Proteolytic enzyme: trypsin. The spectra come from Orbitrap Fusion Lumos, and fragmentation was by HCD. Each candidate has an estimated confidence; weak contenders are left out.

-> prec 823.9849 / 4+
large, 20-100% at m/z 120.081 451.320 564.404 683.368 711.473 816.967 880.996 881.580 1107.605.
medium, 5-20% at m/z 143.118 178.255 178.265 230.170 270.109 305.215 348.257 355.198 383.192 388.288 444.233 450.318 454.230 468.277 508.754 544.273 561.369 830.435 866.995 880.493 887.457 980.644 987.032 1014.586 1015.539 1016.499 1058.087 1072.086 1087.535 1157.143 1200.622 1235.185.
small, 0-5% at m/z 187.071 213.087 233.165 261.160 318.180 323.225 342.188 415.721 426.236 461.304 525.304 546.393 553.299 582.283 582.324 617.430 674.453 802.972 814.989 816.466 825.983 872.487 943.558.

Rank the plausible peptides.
{"(+304.21)-YNTFGEALK(+304.21)QPDGIAVVGIFLK(+304.21)": "99%"}

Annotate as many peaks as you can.
y1+: 451.320
y2+: 564.404
y3+: 711.473
y5+: 881.580
y6+: 980.644
b1+: 468.277
b2+: 582.324
b3+: 683.368
b4+: 830.435
b5+: 887.457
b6+: 1016.499
b7+: 1087.535
b8+: 1200.622
b9++: 816.967
b10++: 880.996
b12++: 987.032
b13++: 1015.539
b14++: 1072.086
b15++: 1107.605
b16++: 1157.143
b18++: 1235.185
y2-H2O+: 546.393
b10-NH3++: 872.487
internal-GE: 187.071
internal-PD: 213.087
internal-IF-CO: 233.165
internal-IF: 261.160
internal-PDG: 270.109
internal-GIF: 318.180
internal-PDGI: 383.192
internal-PDGIA: 454.230
internal-PDGIAV: 553.299
internal-K(+304.21)Q: 561.369
internal-ALK(+304.21): 617.430
internal-LK(+304.21)Q: 674.453
imm. F: 120.081
tag ion: 305.215